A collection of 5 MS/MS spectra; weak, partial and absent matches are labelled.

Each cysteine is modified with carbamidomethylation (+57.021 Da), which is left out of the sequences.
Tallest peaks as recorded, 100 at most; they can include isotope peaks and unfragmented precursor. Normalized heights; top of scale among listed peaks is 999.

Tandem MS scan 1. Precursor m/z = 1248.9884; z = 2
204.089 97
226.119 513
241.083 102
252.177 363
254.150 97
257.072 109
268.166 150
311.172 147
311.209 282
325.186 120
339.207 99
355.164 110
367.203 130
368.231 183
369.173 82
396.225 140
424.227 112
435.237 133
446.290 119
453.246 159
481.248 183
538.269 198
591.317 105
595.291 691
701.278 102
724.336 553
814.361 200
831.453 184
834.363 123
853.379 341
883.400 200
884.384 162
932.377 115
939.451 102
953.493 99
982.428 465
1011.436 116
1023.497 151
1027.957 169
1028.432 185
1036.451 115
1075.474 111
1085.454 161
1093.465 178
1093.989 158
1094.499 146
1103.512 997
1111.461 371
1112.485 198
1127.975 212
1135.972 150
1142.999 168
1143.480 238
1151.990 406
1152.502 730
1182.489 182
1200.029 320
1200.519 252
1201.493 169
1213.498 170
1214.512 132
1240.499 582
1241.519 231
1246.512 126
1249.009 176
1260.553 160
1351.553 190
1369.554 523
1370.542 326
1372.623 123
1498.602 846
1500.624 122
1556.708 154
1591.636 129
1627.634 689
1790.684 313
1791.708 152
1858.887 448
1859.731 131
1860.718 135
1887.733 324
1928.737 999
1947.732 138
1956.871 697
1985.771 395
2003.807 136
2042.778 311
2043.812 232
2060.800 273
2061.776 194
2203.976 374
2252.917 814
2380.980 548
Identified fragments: 367.203 [y3 +GER(+6.02)], 424.227 [y4 +G], 481.248 [y5 +G], 538.269 [y6 +G], 595.291 [y7 +G], 724.336 [y8 +E], 853.379 [y9 +E], 982.428 [y10 +E], 1111.461 [y11 +E], 1240.499 [y12 +E], 1369.554 [y13 +E], 1498.602 [y14 +E], 1627.634 [y15 +E], 1790.684 [y16 +Y], 226.119 [b3 +AGP], 339.207 [b4 +L], 396.225 [b5 +G], 453.246 [b6 +G], 1093.465 [y11-H2O], 1351.553 [y13-H2O], 1859.731 [y17-H3PO4], 2060.800 [y20-H3PO4], 1135.972 [y22-H3PO4++], 435.237 [b6-H2O], 311.209 [a4], 368.231 [a5], 268.166 [int(GPL)], 325.186 [int(GPLG)]
Top hit: AGPLGGSS(+79.97)YEEEEEEEEGGGGGER(+6.02)
Confidence: 70%
Next best: AGPLGGS(+79.97)SYEEEEEEEEGGGGGER(+6.02) - 30%
Same sequence; the site is what is uncertain.
Protein: Nectin-1 (NECTIN1, Q15223) | Taxon: Homo sapiens | Measured neutral mass: 2495.962 Da

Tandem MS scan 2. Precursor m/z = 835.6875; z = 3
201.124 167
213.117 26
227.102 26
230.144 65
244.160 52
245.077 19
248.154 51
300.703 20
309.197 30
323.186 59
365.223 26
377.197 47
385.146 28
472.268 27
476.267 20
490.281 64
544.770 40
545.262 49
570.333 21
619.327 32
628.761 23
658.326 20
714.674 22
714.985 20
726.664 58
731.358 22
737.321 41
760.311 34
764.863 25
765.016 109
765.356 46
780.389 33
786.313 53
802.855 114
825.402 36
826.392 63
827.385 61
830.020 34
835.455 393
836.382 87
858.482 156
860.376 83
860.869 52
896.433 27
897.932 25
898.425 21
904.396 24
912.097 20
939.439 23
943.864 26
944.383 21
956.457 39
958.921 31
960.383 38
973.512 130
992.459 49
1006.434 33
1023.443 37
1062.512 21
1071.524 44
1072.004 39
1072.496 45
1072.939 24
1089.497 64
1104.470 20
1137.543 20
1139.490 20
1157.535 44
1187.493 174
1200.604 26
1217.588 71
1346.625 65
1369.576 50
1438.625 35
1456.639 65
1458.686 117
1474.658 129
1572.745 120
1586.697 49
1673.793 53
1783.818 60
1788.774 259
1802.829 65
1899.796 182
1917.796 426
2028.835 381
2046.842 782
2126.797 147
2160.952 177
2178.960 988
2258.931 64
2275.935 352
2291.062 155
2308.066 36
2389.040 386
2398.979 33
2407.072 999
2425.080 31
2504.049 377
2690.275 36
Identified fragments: 300.703 [y5++], 365.223 [y6++ +E], 858.482 [y7 +E], 973.512 [y8 +D], 544.770 [y9++ +D], 1217.588 [y10 +E], 1346.625 [y11 +E], 802.855 [y13++ +EE], 860.376 [y14++ +D], 943.864 [y15++ +S(+79.97)], 490.281 [b4], 619.327 [b5 +E], 786.313 [b6 +S(+79.97)], 1071.524 [y9-NH3], 1586.697 [y13-H2O], 1788.774 [y15-H3PO4], 1917.796 [y16-H3PO4], 2046.842 [y17-H3PO4], 2126.797 [y17-H2O], 2178.960 [y18-H3PO4], 2258.931 [y18-H2O], 472.268 [b4-H2O], 385.146 [b6-NH3++], 201.124 [a2], 830.020 [p-NH3+++], 245.077 [int(DE)]
Top hit: DIK(+4.03)EES(+79.97)DEEEEDDEESGR(+6.02)LR(+6.02)
Confidence: 99%
Next best: none found
Mass error: -0.4 ppm | Protein: RNA-binding protein 33 (RBM33, Q96EV2) | Taxon: Homo sapiens | Measured neutral mass: 2504.041 Da | Stretches of unproven order: D1-E4, S16-R20

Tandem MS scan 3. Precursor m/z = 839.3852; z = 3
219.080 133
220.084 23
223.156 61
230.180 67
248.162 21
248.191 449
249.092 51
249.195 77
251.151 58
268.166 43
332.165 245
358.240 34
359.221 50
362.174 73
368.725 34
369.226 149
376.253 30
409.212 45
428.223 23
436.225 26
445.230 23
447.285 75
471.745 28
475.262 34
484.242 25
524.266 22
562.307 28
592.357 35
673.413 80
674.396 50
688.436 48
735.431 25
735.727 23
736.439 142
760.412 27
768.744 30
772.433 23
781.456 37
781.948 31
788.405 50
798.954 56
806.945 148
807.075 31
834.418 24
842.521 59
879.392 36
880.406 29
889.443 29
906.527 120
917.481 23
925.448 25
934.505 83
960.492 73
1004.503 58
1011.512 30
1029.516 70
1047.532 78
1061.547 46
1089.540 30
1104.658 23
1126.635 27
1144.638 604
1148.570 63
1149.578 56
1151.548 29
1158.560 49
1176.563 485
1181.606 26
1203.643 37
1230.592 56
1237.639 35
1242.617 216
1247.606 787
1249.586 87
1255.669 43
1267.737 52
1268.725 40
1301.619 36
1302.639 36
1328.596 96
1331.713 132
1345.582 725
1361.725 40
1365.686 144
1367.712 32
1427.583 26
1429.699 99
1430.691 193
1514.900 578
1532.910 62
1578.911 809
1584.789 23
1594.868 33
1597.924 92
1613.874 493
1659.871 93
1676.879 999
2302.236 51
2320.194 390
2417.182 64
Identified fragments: 834.418 [y6], 562.307 [b5], 788.405 [b7 +PE], 445.230 [b8++ +T], 960.492 [b9 +A], 1047.532 [b10 +S], 524.266 [b10++], 1176.563 [b11 +E], 736.439 [y6-H3PO4], 368.725 [y6-H3PO4++], 1242.617 [y10-H3PO4], 436.225 [b8-H2O++], 471.745 [b9-H2O++], 1029.516 [b10-H2O], 1158.560 [b11-H2O], 760.412 [a7], 1148.570 [a11], 1149.578 [a11 isotope]
Top hit: DGLR(+6.02)NPETASEPLS(+79.97)EPES(+79.97)QR(+6.02)K(+4.03)
Confidence: 90%
Next best: none found
Mass error: +0.2 ppm | Protein: Mitoguardin 2 (MIGA2, Q7L4E1) | Taxon: Homo sapiens | Measured neutral mass: 2515.134 Da | Stretches of unproven order: D1-N5, P6-E7, P12-E15, P16-K21

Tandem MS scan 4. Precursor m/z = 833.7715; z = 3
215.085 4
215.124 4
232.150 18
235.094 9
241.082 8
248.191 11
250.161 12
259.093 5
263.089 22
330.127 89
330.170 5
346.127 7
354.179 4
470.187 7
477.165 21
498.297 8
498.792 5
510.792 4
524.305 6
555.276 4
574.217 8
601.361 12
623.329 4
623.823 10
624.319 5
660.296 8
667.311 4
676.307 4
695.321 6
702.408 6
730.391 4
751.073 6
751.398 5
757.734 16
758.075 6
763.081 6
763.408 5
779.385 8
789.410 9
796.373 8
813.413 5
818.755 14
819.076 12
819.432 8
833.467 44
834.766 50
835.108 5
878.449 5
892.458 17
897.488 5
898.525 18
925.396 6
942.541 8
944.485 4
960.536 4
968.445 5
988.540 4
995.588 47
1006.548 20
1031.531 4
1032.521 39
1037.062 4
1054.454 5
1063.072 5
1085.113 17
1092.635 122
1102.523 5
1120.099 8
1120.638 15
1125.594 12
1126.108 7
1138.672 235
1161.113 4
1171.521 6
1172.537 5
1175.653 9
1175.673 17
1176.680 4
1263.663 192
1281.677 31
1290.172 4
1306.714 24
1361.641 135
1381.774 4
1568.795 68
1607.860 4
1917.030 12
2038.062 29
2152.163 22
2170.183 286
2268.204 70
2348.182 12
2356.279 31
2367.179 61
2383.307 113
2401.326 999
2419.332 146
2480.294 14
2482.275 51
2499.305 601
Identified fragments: -
Top hit: unassigned
Measured neutral mass: 2498.293 Da

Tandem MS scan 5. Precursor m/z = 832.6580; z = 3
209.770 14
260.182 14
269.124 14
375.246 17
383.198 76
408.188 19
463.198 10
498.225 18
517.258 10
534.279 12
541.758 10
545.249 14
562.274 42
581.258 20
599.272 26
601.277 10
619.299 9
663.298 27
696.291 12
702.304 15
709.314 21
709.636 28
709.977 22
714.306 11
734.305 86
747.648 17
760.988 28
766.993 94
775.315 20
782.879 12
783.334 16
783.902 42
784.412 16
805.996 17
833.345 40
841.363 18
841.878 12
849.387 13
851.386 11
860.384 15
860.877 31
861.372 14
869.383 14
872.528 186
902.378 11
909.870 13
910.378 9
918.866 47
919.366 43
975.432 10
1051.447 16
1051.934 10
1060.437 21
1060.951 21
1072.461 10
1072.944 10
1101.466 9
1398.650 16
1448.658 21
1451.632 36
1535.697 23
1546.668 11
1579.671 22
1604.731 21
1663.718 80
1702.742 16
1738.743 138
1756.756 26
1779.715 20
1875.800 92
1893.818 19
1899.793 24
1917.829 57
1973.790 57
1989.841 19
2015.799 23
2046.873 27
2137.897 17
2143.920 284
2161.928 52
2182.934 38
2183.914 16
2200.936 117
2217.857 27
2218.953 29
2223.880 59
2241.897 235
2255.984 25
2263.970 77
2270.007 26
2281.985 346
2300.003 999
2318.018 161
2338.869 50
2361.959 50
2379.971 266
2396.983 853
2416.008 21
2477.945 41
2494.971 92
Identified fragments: 383.198 [y3 +SDR(+6.02)], 498.225 [y4 +D], 599.272 [y5 +T], 714.306 [y6 +D], 562.274 [b6], 619.299 [b7 +G], 849.387 [b9 +TE], 581.258 [y5-H2O], 696.291 [y6-H2O], 541.758 [y9-H3PO4++], 663.298 [y12-H3PO4++], 775.315 [y14-H3PO4++], 1779.715 [y16-H3PO4], 918.866 [y17-H3PO4++], 1973.790 [y18-H3PO4], 2241.897 [y21-H3PO4], 408.188 [b5-NH3], 545.249 [b6-NH3], 975.432 [b11-H3PO4], 2015.799 [b20-H3PO4], 2217.857 [b22-H3PO4], 534.279 [a6], 919.366 [y17-H3PO4++ isotope]
Top hit: VGPGNHGTEGS(+79.97)GGER(+6.02)HS(+79.97)DTDSDR(+6.02)
Confidence: 70%
Next best: VGPGNHGTEGS(+79.97)GGER(+6.02)HSDT(+79.97)DSDR(+6.02) - 10%; VGPGNHGTEGSGGER(+6.02)HS(+79.97)DT(+79.97)DSDR(+6.02) - 5%
Same sequence; the site is what is uncertain.
Protein: Translocation protein SEC62 (SEC62, Q99442) | Taxon: Homo sapiens | Measured neutral mass: 2494.952 Da

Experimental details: Sample from Homo sapiens. Peptides were produced with trypsin as the protease. MS used: Q Exactive HF-X. Peaks come from MaxQuant's processed lists, in which most multiply charged fragments are given as 1+.